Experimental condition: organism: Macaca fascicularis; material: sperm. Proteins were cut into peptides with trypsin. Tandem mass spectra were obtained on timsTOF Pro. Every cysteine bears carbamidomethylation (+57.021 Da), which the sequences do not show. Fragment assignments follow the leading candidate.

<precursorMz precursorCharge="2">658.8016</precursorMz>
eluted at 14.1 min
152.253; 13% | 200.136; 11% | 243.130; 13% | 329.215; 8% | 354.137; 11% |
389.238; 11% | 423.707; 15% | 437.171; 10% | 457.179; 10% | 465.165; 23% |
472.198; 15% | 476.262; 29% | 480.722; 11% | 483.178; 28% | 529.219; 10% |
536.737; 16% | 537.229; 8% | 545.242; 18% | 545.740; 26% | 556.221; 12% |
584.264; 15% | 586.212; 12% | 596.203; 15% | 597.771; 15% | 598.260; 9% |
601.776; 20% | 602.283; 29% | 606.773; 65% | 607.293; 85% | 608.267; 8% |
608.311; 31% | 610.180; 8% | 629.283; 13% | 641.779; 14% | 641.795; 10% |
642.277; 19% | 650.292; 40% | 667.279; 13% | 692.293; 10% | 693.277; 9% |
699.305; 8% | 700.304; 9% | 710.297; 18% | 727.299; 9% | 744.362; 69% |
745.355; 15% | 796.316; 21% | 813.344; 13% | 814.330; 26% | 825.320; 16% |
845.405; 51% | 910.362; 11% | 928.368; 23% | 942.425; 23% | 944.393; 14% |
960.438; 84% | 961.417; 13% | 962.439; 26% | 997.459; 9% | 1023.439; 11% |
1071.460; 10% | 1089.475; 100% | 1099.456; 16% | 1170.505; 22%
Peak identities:
ion	m/z
a2	200.136
internal LE	243.130
internal DTH	354.137
y3	389.238
internal THMS	457.179
b4	472.198
y4	476.262
y8++	480.722
internal EDTH	483.178
y9-NH3++	536.737
y9++	545.242
b5-NH3	556.221
y10++	601.776
y10++ isotope	602.283
y5	607.293
parent-NH3++	650.292
b6-H2O	692.293
b6-NH3	693.277
b6	710.297
y6	744.362
y7	845.405
b8-H2O	910.362
b8	928.368
y8-H2O	942.425
y8	960.438
b9-H2O	1023.439
y9-H2O	1071.460
y9	1089.475
b10	1170.505
Likeliest peptide: NLEDTHMSLEK
ID confidence: 99%
Modified residues: none; Calculated mass: 1315.6078 Da; Error: -14.5 ppm; Bonds covered: 9 of 10